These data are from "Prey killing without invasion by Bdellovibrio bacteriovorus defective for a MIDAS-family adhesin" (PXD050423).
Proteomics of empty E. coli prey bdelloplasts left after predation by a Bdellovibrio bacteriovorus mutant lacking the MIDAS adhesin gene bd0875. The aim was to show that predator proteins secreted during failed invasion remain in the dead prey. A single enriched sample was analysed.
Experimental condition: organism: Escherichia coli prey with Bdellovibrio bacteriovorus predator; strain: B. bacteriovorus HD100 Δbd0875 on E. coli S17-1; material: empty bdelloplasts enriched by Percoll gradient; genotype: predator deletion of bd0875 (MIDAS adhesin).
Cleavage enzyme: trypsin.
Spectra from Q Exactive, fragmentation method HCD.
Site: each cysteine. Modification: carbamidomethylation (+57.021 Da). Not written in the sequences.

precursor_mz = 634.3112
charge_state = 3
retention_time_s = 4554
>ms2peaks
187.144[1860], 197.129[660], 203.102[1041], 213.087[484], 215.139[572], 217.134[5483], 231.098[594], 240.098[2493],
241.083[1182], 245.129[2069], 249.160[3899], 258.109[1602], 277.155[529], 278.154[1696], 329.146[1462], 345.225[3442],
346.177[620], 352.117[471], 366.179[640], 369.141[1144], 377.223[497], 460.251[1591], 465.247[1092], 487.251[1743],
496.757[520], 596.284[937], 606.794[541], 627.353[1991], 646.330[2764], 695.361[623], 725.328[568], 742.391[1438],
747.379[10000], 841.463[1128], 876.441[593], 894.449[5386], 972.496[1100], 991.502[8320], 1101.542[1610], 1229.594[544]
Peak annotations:
* 627.353 = y5
* 187.144 = a2
* 278.154 = y2
* 1101.542 = y9
* 742.391 = y6
* 841.463 = y7
* 972.496 = y8
* 197.129 = b2-H2O
* 215.139 = b2
* 1229.594 = y10
* 606.794 = y10-NH3++
* 377.223 = y3
Suggested sequence: ITEQEAQEMVDHLVMK (confidence 0.99)
PTMs: none | Molecular formula: C80H133N21O28S2 | Monoisotopic mass: 1899.9070 Da | Error: +2.5 ppm | Share of listed intensity explained: 18% | Bond coverage: 9 of 15 | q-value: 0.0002 | Measured neutral mass: 1899.912 Da | Order taken from the database: I1-T2, E3-A6, H12-L13, M15-K16